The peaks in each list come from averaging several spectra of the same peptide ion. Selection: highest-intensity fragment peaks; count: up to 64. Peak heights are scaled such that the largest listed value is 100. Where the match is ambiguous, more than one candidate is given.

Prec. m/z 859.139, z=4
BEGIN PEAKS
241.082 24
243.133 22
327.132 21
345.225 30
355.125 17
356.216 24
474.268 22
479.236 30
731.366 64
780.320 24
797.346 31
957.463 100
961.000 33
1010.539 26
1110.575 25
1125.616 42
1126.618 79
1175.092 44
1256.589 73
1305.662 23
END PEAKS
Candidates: {"QENVYYYITTLNEN(deam)YHMPAMPEGAEEGIR": "30%", "QENVYYYITTLN(deam)ENYHMPAMPEGAEEGIR": "25%", "QEN(deam)VYYYITTLNENYHMPAMPEGAEEGIR": "5%"}
These differ only in where the modification sits.
Fragment annotation for the leading candidate:
BEGIN PEAKS
241.082 24 = b2-NH3
243.133 22 = n/a
327.132 21 = internal-YY
345.225 30 = y3
355.125 17 = b3-NH3
356.216 24 = n/a
474.268 22 = y4
479.236 30 = y9++
731.366 64 = y7
780.320 24 = b6-NH3
797.346 31 = b6
957.463 100 = y9
961.000 33 = n/a
1010.539 26 = n/a
1110.575 25 = n/a
1125.616 42 = n/a
1126.618 79 = n/a
1175.092 44 = n/a
1256.589 73 = y12
1305.662 23 = n/a
END PEAKS

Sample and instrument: Source species: Escherichia coli. Fragmentation technique: HCD.